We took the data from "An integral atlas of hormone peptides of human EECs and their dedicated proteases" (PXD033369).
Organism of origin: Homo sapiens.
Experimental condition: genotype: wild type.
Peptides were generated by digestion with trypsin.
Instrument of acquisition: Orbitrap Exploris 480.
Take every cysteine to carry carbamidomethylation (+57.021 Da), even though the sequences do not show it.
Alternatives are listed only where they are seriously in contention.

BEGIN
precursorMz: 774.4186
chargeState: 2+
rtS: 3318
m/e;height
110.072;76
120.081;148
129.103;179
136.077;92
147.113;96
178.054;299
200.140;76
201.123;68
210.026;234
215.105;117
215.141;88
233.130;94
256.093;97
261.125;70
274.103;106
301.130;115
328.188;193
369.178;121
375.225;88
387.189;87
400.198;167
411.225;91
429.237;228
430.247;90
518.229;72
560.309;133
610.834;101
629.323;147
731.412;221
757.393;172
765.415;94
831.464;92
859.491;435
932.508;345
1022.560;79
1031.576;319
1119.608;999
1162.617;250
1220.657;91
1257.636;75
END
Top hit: VDLTPYPTISSINK - fairly high, 90%
Modifications: none | Chemical formula: C70H114N16O23 | Theoretical neutral mass: 1546.8243 Da | Error: -1.1 ppm | Intensity explained: 50% | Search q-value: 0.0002 | Organism: Homo sapiens | Measured neutral mass: 1546.823 Da
Annotation:
147.113: y1
859.491: y8
430.247: y8++
1022.560: y9
1119.608: y10
560.309: y10++
1220.657: y11
610.834: y11++
215.105: b2
328.188: b3
429.237: b4
129.103: y1-H2O
411.225: b4-H2O
765.415: precursor-H2O++
201.123: IS internal
215.141: LT internal
233.130: PY-CO internal
261.125: PY internal
136.077: Y immonium